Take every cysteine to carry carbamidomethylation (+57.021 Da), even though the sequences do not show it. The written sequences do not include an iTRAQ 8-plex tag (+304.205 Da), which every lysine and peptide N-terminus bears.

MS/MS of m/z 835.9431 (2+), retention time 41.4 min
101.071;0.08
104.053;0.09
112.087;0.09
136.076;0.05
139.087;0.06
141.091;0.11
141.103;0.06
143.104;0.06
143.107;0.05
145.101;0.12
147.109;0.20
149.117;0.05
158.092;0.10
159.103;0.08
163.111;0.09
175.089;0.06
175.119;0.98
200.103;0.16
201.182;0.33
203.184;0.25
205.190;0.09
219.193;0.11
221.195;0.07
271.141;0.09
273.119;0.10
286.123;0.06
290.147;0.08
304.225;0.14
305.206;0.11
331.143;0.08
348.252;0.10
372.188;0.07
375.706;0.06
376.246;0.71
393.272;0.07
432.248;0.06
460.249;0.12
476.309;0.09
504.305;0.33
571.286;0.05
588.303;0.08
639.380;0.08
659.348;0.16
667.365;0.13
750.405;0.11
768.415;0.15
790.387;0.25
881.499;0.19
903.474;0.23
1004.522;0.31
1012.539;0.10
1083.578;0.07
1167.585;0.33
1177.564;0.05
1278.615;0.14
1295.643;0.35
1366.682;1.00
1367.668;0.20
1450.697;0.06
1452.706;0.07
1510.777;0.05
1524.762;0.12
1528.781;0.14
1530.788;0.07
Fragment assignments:
y1 +R: 175.119
y2 +D: 290.147
y4 +AV: 460.249
y5 +Q: 588.303
y6 +A: 659.348
y7 +M: 790.387
y8 +L: 903.474
y9 +T: 1004.522
y10 +Y: 1167.585
y11 +Q: 1295.643
b1 +A: 376.246
b2 +Q: 504.305
b3 +Y: 667.365
b4 +T: 768.415
b5 +L: 881.499
b6 +M: 1012.539
b7 +A: 1083.578
y1-NH3: 158.092
y2-NH3: 273.119
y3-NH3: 372.188
y5-NH3: 571.286
y11-NH3: 1278.615
b4-H2O: 750.405
a1: 348.252
a2: 476.309
a3: 639.380
internal-AQ: 200.103
internal-AQA: 271.141
internal-MAQ: 331.143
imm. Q: 101.071
imm. M: 104.053
imm. R-NH3: 112.087
imm. Y: 136.076
Putative IDs:
* AQYTLMAQAVDR	99%
Modified residues: only the fixed ones
Chemical formula: C65[13C]7H119N20[15N]O22S
Calculated mass: 1669.8764 Da
Error: -2.9 ppm
Bonds covered: 10 of 11
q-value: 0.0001

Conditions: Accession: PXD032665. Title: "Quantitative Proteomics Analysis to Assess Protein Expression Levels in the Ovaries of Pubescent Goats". Sample: Capra hircus. Recorded for this sample: strain: Anhui white goat; material: ovary; itraq mix: prepubertal and pubertal ovaries. Digest: trypsin. Instrument for these spectra: Q Exactive HF.